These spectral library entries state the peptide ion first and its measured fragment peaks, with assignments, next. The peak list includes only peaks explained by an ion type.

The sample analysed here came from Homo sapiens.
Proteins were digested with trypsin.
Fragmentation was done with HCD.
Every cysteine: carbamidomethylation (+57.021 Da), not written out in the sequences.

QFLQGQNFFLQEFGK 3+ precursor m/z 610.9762
-----
1015.516, 5 = y8
868.453, 15 = y7
816.397, 5 = b7
799.372, 2 = b7-NH3
721.385, 23 = y6
702.356, 3 = b6
608.305, 9 = y5
591.274, 9 = y5-NH3
590.293, 5 = y5-H2O
517.277, 5 = b4
500.253, 2 = b4-NH3
499.263, 7 = b4-H2O
480.247, 9 = y4
462.237, 2 = y4-H2O
447.196, 2 = GQNF internal
389.218, 10 = b3
372.192, 6 = b3-NH3
351.202, 16 = y3
295.144, 5 = FF internal
276.133, 5 = b2
267.149, 4 = FF-CO internal
261.158, 2 = FL internal
248.138, 6 = a2
242.149, 11 = LQ internal
233.164, 6 = FL-CO internal
204.134, 11 = y2
187.108, 3 = y2-NH3
186.087, 8 = QG internal
147.113, 10 = y1
130.086, 5 = y1-NH3
129.102, 20 = y1-H2O
120.081, 100 = F immonium
102.055, 6 = E immonium
101.071, 12 = a1
-----
Conf.: 0.99

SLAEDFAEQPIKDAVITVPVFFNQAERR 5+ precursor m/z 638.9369
-----
1515.740, 3 = b14
1050.506, 2 = y8-NH3
991.426, 2 = b9
930.820, 2 = y24+++
863.385, 2 = b8
838.475, 4 = y14++
788.929, 7 = y13++
758.368, 6 = b14++
756.374, 2 = y6-NH3
734.074, 2 = y19+++
732.389, 20 = y12++
722.848, 5 = b13++
681.866, 6 = y11++
632.331, 100 = y10++
624.369, 3 = PIKDAV internal
623.815, 4 = y10-NH3++
623.320, 2 = y10-H2O++
583.805, 9 = y9++
534.272, 15 = y8++
516.229, 2 = b5
460.736, 3 = y7++
454.266, 3 = PIKD internal
421.890, 15 = y10+++
344.196, 2 = PVF internal
339.238, 2 = PIK internal
331.220, 4 = y2
316.112, 3 = AED internal
296.197, 2 = VPV internal
272.159, 4 = b3
215.138, 2 = IT internal
213.160, 2 = VI internal
201.123, 16 = b2
201.086, 5 = AE internal
197.128, 9 = VP internal
185.164, 3 = VI-CO internal
175.118, 5 = y1
173.128, 31 = a2
173.092, 3 = AE-CO internal
169.133, 11 = VP-CO internal
120.081, 10 = F immonium
102.055, 2 = E immonium
101.071, 2 = Q immonium
-----
Conf.: 0.99

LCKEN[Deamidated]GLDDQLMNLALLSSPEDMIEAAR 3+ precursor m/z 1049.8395
-----
1431.713, 20 = y13
1318.625, 39 = y12
1205.545, 90 = y11
1174.481, 8 = b10
1118.511, 51 = y10
1031.481, 100 = y9
931.421, 3 = b8
915.441, 4 = b16++
858.890, 9 = b15++
850.397, 9 = b15-NH3++
823.376, 8 = b14++
814.367, 4 = b14-H2O++
805.376, 9 = y7
767.334, 9 = b13++ M+1
766.831, 8 = b13++
758.322, 4 = b13-NH3++
757.844, 7 = b13-H2O++
690.361, 15 = y6
646.280, 6 = b5
531.257, 4 = b4
516.244, 15 = y9++
446.232, 9 = y4
359.174, 11 = LMN internal
317.191, 10 = y3
299.171, 3 = NLA internal
289.132, 10 = CK internal
274.121, 8 = b2
246.154, 3 = y2
246.088, 4 = MN internal
242.148, 3 = QL internal
228.133, 9 = NL internal
227.174, 4 = LL internal
201.123, 6 = LS internal
199.180, 4 = LL-CO internal
185.128, 3 = LA internal
175.119, 13 = y1
133.042, 4 = C(cam) immonium
101.071, 4 = Q immonium
-----
Conf.: 0.99

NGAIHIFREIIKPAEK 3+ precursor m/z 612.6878
-----
909.534, 13 = y8-H2O
797.474, 23 = y13++
740.936, 49 = y12++
672.406, 33 = y11++
615.869, 16 = y10++
607.011, 11 = p-NH3+++
574.677, 13 = y15+++
444.245, 60 = y4
426.235, 16 = y4-H2O
298.140, 22 = PAE internal
276.156, 13 = y2
258.145, 20 = y2-H2O
251.151, 15 = IH internal
243.109, 61 = b3
226.083, 16 = b3-NH3
223.155, 10 = IH-CO internal
215.114, 12 = a3
172.072, 46 = b2
169.097, 16 = PA internal
147.113, 38 = y1
144.077, 13 = a2
141.102, 11 = PA-CO internal
130.086, 27 = y1-NH3
129.102, 100 = y1-H2O
-----
Conf.: 0.99

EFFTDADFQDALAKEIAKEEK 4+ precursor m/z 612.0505
-----
1344.737, 2 = y12
1045.589, 5 = y9
1011.505, 3 = y18++
974.555, 4 = y8
960.979, 8 = y17++
903.467, 11 = y16++
867.948, 12 = y15++
846.455, 5 = y7
810.434, 11 = y14++
736.899, 9 = y13++
728.389, 8 = y13-NH3++
727.897, 3 = y13-H2O++
717.414, 3 = y6
672.871, 12 = y12++
663.861, 2 = y12-H2O++
615.358, 6 = y11++
604.328, 5 = y5
579.840, 4 = y10++
533.294, 3 = y4
523.298, 4 = y9++
507.223, 3 = b4-H2O
487.778, 2 = y8++
406.174, 3 = b3-H2O
405.197, 3 = y3
403.145, 3 = TDAD internal
387.186, 3 = y3-H2O
364.150, 2 = FTD internal
346.139, 2 = FTD-H2O internal
302.098, 5 = DAD internal
300.156, 2 = DAL internal
288.117, 2 = TDA internal
277.118, 6 = b2
276.158, 4 = y2
259.108, 5 = b2-H2O
258.144, 4 = y2-H2O
249.123, 27 = a2
244.092, 2 = QD internal
217.081, 11 = TD internal
200.138, 3 = AK internal
189.087, 5 = TD-CO internal
187.071, 7 = DA internal
159.076, 9 = DA-CO internal
147.112, 3 = y1
130.086, 2 = y1-NH3
129.102, 11 = y1-H2O
120.081, 100 = F immonium
102.055, 3 = a1
101.071, 4 = Q immonium
-----
Conf.: 0.99

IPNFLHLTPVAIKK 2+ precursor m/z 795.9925
-----
1380.845, 13 = y12
1316.780, 26 = b12
1204.701, 26 = b11 M+1
1203.701, 24 = b11
1119.734, 14 = y10
1006.650, 39 = y9
936.530, 23 = b8
869.579, 20 = y8
835.489, 19 = b7
787.493, 23 = p-NH3++
786.976, 12 = p-H2O++
756.503, 23 = y7
739.950, 64 = y13++ M+1
739.450, 55 = y13++
722.403, 20 = b6
655.446, 19 = y6
609.316, 10 = PNFLH internal
585.342, 10 = b5
472.259, 27 = b4
444.261, 12 = a4
388.292, 11 = y3
359.171, 16 = PNF internal
275.208, 38 = y2
268.165, 12 = PVA internal
215.139, 15 = LT internal
212.103, 19 = PN internal
211.144, 13 = b2
187.144, 16 = LT-CO internal
185.128, 15 = AI internal
183.149, 23 = a2
147.113, 20 = y1
129.103, 100 = y1-H2O
120.081, 40 = F immonium
110.072, 35 = H immonium
-----
Conf.: 0.99